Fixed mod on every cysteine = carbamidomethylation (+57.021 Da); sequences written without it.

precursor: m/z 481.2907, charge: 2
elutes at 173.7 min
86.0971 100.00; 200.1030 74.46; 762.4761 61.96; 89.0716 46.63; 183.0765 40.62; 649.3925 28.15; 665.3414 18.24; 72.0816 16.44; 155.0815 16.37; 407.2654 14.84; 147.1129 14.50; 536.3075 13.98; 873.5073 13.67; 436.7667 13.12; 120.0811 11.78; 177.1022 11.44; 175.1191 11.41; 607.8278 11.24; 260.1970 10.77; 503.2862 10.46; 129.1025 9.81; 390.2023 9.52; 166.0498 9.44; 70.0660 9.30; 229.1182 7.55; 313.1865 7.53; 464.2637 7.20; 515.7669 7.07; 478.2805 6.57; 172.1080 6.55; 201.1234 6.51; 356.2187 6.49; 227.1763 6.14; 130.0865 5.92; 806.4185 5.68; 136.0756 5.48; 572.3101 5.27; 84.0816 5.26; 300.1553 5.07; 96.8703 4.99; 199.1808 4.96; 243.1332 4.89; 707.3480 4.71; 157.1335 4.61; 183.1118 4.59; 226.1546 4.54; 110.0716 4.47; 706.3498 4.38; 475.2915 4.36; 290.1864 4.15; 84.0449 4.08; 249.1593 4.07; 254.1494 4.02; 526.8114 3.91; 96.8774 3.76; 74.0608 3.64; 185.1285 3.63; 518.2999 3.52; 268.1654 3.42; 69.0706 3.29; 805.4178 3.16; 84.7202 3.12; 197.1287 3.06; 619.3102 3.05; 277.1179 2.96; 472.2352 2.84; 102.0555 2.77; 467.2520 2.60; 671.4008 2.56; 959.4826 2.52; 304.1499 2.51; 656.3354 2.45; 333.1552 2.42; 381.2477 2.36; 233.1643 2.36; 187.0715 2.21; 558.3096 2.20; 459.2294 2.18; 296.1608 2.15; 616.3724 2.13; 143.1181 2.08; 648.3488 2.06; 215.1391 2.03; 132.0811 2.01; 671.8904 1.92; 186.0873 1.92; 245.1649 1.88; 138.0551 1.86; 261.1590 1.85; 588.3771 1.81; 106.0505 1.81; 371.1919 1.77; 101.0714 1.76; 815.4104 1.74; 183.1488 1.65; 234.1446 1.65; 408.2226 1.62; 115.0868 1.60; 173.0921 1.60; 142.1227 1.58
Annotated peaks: 147.1129 [y1 +K], 260.1970 [y2 +L], 407.2654 [y3 +F], 536.3075 [y4 +E], 649.3925 [y5 +L], 762.4761 [y6 +L], 200.1030 [b2 +AQ], 313.1865 [b3 +L], 129.1025 [y1-H2O], 130.0865 [y1-NH3], 518.2999 [y4-H2O], 873.5073 [y7-NH3], 436.7667 [y7-H2O 2+], 183.0765 [b2-NH3], 296.1608 [b3-NH3], 172.1080 [a2], 199.1808 [internal LL-CO], 215.1391 [internal LE-CO], 227.1763 [internal LL], 233.1643 [internal FL-CO], 243.1332 [internal LE], 261.1590 [internal FL], 277.1179 [internal EF], 356.2187 [internal LLE], 390.2023 [internal LEF], 503.2862 [internal LLEF], 84.0449 [immonium E-H2O], 84.0816 [immonium K-NH3], 86.0971 [immonium L/I], 101.0714 [immonium Q], 102.0555 [immonium E], 120.0811 [immonium F]
Candidate: AQLLEFLK
Posterior probability: 99%
Calculated mass: 960.5644 Da; Precursor error: +2.5 ppm; Share of listed intensity explained: 59%; Cleavages seen: 6 of 7; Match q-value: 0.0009; Neutral mass: 960.567 Da

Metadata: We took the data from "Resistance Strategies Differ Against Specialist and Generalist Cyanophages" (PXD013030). The sample: organism: Synechococcus; treatment: cyanophage infection. Digestion of the proteins employed trypsin. Acquisition details: instrument Q Exactive, fragmentation HCD.